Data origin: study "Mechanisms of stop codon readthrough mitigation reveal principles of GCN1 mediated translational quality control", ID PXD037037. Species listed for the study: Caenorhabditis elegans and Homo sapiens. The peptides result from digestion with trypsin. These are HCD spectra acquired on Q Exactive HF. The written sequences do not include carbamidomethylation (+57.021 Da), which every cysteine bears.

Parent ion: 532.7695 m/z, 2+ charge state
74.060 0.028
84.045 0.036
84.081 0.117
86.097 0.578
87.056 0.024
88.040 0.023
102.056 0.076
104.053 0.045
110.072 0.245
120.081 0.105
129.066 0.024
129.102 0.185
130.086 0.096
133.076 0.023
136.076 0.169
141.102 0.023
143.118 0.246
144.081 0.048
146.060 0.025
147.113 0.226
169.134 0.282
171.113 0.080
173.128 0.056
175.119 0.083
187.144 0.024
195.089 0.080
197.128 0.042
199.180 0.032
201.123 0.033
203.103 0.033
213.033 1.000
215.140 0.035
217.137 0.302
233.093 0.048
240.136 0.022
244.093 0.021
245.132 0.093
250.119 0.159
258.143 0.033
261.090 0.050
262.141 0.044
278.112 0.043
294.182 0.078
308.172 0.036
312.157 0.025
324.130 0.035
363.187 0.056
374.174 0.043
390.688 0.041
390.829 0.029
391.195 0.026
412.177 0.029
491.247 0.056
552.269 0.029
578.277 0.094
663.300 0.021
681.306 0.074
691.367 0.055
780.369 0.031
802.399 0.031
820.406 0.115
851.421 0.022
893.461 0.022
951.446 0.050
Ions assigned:
147.11 → y1 +K
262.14 → y2 +D
363.19 → y3 +T
491.25 → y5 +GA
578.28 → y6 +S
691.37 → y7 +L
820.41 → y8 +E
951.45 → y9 +M
245.13 → b2 +IM
374.17 → b3 +E
129.10 → y1-H2O
130.09 → y1-NH3
802.40 → y8-H2O
217.14 → a2
240.14 → internal LSG-H2O
258.14 → internal LSG
74.06 → imm T
84.05 → imm E-H2O
84.08 → imm K-NH3
86.10 → imm L/I
88.04 → imm D
102.06 → imm E
104.05 → imm M
Interpretation: IMELSGATDK, 0.99
Protein: Delta(24)-sterol reductase (CELE_Y7A5A.1, Q9XVZ2)
Protein's organism: Caenorhabditis elegans
Observed mass: 1063.524 Da
Stretches of unproven order: G6-A7